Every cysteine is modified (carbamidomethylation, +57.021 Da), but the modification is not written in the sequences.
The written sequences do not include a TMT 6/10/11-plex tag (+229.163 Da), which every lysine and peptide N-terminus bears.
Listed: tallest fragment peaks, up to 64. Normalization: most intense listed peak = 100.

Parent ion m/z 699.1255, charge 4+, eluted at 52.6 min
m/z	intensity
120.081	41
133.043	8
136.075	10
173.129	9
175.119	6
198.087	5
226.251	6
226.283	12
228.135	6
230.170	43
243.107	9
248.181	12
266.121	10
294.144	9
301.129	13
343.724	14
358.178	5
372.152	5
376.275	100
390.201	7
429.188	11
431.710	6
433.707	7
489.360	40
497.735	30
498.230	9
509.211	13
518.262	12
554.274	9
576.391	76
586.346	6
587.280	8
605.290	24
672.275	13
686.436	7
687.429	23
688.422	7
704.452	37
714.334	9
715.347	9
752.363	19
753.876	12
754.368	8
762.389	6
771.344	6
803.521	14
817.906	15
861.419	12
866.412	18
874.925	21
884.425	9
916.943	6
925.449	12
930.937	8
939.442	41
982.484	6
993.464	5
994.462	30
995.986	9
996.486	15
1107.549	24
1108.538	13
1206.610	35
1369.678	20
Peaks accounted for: {"y1 +K": 376.275, "y2 +L": 489.360, "y3 +S": 576.391, "y4 +Q": 704.452, "y5 +V": 803.521, "b1 +C": 390.201, "b2 +Q": 518.262, "b3 +S": 605.290, "b4 +F": 752.363, "b5 +N": 866.412, "b6 +Q": 994.462, "b7 +L": 1107.549, "b8 +V": 1206.610, "b9 +Y": 1369.678, "b10++ +H": 753.876, "b11++ +Q": 817.906, "b12++ +N": 874.925, "b13++ +E": 939.442, "b14++ +I": 995.986, "y4-H2O": 686.436, "y4-NH3": 687.429, "y4-H2O++": 343.724, "b3-H2O": 587.280, "b13-NH3++": 930.937, "internal VQ": 228.135, "internal NQ": 243.107, "internal YH": 301.129, "internal QNE": 372.152, "internal YHQ": 429.188, "internal HQNE": 509.211, "imm. F": 120.081, "imm. C(cam)": 133.043, "imm. Y": 136.075, "intact tag": 230.170, "b14++ iso1": 996.486}
Interpretation: CQSFNQLVYHQNEIVQSLK
How sure: near certain
Could also be: none
Calculated mass: 2792.4685 Da
Bonds covered: 18 of 18
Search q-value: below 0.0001
From protein: Small subunit processome component 20 homolog (UTP20, O75691)
Location: 75-93
Measured neutral mass: 2792.473 Da
Order taken from the database: none

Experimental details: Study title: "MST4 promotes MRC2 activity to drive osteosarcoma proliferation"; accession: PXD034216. The sample material stems from Homo sapiens. Conditions of this sample: strain: SaOS-2; material: osteosarcoma cells; tmt mix: MST4 overexpression and empty vector control, three replicates each. The digesting enzyme was trypsin. Acquisition: HCD on Orbitrap Fusion.